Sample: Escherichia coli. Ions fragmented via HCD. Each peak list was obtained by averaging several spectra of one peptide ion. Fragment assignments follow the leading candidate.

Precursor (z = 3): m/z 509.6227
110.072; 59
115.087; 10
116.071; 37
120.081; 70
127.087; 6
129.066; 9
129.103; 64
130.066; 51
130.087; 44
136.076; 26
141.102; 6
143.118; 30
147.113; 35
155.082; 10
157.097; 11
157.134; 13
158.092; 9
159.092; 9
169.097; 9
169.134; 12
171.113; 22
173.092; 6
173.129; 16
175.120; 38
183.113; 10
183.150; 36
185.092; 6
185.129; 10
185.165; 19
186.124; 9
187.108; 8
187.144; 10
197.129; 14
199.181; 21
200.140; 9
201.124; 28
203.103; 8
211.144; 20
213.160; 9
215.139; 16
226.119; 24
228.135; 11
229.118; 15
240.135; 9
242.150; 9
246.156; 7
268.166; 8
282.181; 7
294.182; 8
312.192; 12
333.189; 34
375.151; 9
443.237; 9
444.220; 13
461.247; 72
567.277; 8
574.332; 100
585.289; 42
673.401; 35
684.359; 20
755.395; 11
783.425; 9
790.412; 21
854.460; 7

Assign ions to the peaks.
ion	m/z
y1+	175.12
y2+	246.16
y3+	333.19
y4+	461.25
y5+	574.33
y6+	673.40
b2+	171.11
b3+	268.17
b8+	755.40
b9+	854.46
y1-NH3+	158.09
y4-H2O+	443.24
y4-NH3+	444.22
a2+	143.12
internal-API	282.18
internal-PIT-H2O	294.18
internal-PIT	312.19
internal-TTGD	375.15
internal-PITTGD	585.29

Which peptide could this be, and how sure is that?
VAPITTGDVVLQSAR (99%)